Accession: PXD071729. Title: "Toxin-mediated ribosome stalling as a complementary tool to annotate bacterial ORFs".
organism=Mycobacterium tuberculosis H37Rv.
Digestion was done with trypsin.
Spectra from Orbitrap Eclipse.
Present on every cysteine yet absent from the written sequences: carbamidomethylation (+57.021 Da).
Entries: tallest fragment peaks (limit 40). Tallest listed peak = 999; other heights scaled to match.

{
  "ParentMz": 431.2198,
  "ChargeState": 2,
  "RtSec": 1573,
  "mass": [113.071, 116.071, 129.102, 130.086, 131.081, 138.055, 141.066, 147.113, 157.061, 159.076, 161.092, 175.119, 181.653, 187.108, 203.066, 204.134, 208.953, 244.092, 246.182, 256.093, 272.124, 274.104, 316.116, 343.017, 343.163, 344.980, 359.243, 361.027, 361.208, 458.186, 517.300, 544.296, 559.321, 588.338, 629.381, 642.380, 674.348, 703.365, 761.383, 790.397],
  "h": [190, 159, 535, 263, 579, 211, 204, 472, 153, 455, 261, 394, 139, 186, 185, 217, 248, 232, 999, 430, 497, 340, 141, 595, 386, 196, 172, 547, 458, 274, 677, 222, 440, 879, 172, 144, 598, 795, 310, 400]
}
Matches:
  ASDAGVDVK [firm, 99%]
Modified residues: none
Chemical formula: C35H60N10O15
Calculated mass: 860.4240 Da
Matched intensity: 60%
Fragment assignments: y1 147.11, y2 246.18, y3 361.21, y5 517.30, y6 588.34, y7 703.37, y8 790.40, b2 159.08, b3 274.10, y1-H2O 129.10, y1-NH3 130.09, b2-H2O 141.07, b3-H2O 256.09, a2 131.08, internal SD 203.07, internal DAG 244.09, internal GVD 272.12, internal DAGV 343.16